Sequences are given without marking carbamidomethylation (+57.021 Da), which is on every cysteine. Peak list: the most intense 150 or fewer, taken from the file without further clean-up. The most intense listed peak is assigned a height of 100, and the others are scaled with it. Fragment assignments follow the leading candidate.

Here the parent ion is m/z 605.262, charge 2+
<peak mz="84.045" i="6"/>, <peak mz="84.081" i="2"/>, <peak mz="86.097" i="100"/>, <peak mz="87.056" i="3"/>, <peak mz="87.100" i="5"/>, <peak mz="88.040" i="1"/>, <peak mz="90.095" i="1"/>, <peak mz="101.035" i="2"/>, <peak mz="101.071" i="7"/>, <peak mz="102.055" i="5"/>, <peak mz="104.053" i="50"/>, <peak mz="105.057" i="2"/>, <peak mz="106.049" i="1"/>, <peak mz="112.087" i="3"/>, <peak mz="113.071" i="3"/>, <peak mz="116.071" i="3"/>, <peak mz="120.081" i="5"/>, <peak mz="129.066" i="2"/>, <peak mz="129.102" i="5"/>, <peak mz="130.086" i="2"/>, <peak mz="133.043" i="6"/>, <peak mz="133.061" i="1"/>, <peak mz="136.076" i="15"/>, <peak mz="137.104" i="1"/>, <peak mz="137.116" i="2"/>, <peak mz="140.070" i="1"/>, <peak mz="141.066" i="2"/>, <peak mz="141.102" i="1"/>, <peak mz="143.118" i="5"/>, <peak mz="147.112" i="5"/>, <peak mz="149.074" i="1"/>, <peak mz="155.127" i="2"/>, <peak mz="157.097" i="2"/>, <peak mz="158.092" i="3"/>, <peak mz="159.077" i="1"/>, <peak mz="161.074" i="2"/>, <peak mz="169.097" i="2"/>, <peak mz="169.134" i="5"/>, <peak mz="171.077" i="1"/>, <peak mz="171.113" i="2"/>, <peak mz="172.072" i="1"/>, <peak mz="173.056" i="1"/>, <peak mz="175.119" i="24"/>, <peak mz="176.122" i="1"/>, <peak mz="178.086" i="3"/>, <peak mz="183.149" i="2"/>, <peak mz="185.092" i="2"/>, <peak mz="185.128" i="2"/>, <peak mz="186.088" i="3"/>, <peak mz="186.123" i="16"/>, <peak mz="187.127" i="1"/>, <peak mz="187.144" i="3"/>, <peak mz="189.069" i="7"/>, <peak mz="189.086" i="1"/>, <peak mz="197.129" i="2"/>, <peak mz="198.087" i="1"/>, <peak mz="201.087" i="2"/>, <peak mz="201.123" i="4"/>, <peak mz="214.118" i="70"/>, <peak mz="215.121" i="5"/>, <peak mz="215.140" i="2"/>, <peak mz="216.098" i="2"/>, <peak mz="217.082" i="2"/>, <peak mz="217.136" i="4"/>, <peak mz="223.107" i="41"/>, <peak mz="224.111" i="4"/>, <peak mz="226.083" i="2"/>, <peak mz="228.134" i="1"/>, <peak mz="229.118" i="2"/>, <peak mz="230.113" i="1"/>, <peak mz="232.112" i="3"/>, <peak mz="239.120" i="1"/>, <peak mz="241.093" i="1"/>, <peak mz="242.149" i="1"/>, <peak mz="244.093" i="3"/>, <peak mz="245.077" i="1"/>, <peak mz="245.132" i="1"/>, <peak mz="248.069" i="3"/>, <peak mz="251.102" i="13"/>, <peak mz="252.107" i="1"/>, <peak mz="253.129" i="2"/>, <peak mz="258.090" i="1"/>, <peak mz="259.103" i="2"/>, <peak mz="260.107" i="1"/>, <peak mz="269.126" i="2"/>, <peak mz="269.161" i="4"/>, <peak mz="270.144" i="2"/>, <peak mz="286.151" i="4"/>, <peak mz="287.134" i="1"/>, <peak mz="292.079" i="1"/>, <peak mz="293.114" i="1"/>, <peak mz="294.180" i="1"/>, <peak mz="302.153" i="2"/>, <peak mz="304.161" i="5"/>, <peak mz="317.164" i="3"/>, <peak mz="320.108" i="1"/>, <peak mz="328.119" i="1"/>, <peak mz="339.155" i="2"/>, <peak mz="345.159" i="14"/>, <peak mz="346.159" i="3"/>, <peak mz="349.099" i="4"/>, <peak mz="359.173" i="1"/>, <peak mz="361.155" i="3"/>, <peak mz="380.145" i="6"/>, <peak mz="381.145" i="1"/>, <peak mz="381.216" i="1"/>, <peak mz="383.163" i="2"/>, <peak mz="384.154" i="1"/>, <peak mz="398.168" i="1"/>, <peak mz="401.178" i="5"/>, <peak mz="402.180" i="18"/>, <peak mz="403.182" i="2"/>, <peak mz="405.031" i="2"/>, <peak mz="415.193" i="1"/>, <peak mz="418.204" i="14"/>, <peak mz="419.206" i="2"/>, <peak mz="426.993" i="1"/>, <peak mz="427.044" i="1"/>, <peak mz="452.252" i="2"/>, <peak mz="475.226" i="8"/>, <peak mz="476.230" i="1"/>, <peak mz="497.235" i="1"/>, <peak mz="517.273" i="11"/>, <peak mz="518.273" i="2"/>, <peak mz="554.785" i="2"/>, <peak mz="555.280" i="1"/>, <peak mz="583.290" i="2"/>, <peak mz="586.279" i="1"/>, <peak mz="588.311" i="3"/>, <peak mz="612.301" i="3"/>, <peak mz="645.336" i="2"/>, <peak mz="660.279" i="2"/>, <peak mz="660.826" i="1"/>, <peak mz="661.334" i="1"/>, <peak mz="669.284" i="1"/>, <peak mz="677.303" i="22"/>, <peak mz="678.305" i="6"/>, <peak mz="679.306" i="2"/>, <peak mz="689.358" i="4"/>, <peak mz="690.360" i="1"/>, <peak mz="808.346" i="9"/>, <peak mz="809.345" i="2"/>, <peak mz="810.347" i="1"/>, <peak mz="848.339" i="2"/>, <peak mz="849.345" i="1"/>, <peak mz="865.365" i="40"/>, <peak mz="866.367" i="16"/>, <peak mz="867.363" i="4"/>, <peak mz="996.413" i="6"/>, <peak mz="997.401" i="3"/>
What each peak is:
175.119 → y1
304.161 → y2
418.204 → y3
517.273 → y4
677.303 → y5
339.155 → y5++
808.346 → y6
865.365 → y7
996.413 → y8
101.035 → b1
214.118 → b2
345.159 → b3
402.180 → b4
158.092 → y1-NH3
286.151 → y2-H2O
287.134 → y2-NH3
401.178 → y3-NH3
660.279 → y5-NH3
848.339 → y7-NH3
186.123 → a2
317.164 → a3
161.074 → internal MG-CO
189.069 → internal MG
216.098 → internal NE-CO
217.136 → internal LM-CO
226.083 → internal NE-H2O
232.112 → internal CV-CO
244.093 → internal NE
245.132 → internal LM
260.107 → internal CV
292.079 → internal MC
302.153 → internal LMG
320.108 → internal MGM
349.099 → internal GMC
84.045 → immonium E-H2O
86.097 → immonium L/I
87.056 → immonium N
102.055 → immonium E
104.053 → immonium M
112.087 → immonium R-NH3
133.043 → immonium C(cam)
87.100 → immonium L/I M+1
105.057 → immonium M M+1
176.122 → y1 M+1
187.127 → a2 M+1
215.121 → b2 M+1
346.159 → b3 M+1
403.182 → b4 M+1
419.206 → y3 M+1
518.273 → y4 M+1
678.305 → y5 M+1
679.306 → y5 M+2
809.345 → y6 M+1
810.347 → y6 M+2
849.345 → y7-NH3 M+1
866.367 → y7 M+1
867.363 → y7 M+2
Best match: (+43.01)-GLMGMCVNER
Confidence: very high, 99%
Other possibilities: none close
PTMs: carbamylation on the N-terminus | Chemical formula: C46H80N16O16S3 | Bonds covered: 9 of 9 | Protein: Peptidyl-prolyl cis-trans isomerase FKBP10 (FKBP10, Q96AY3) | Residues: 105-114 | Protein's organism: Homo sapiens | Order not shown by the fragments: none

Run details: Organism: Homo sapiens. The digest was prepared with trypsin. The fragments were produced by HCD.